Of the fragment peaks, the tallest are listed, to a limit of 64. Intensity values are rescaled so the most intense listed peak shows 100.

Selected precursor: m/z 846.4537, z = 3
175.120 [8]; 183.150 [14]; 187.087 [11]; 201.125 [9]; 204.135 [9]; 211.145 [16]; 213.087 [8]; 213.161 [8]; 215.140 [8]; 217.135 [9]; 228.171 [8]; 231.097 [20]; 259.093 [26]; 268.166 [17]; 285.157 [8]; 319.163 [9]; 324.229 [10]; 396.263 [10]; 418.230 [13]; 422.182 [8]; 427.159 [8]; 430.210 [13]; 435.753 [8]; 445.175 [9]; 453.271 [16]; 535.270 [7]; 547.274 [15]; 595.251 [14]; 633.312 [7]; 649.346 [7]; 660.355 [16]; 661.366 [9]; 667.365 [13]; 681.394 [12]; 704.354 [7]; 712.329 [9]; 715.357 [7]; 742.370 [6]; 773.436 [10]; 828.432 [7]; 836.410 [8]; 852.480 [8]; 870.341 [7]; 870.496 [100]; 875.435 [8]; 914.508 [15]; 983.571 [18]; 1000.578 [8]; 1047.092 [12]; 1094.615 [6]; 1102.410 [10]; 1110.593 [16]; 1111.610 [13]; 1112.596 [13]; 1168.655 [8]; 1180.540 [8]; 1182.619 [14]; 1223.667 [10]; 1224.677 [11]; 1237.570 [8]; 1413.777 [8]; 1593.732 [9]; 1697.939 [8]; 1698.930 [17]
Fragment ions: y2 (204.135), y3 (319.163), y4 (418.230), y5 (547.274), y6 (660.355), y7 (773.436), y8 (870.496), y8++ (435.753), y9 (983.571), y11 (1168.655), y16 (1697.939), y20++ (1047.092), b2 (259.093), b3 (445.175), b6 (712.329), y8-H2O (852.480), y10-NH3 (1094.615), b3-H2O (427.159), b5-H2O (595.251), a2 (231.097), int(LP-CO) (183.150), int(LP) (211.145), int(VK) (228.171), int(PAV) (268.166), int(LPL) (324.229), int(PAVK) (396.263), int(PFGQ) (430.210), int(PLLE) (453.271), int(PLLEVD) (667.365), y16 isotope (1698.930)
Assignment: EEWPAVKPSTPFGQLPLLEVDGK (firm, 99%)
Modifications: none
Chemical formula: C118H181N27O35
Explained intensity: 60%
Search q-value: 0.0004
Observed mass: 2536.339 Da

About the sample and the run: Protein digestion was performed with trypsin. Precursor fragmentation: HCD.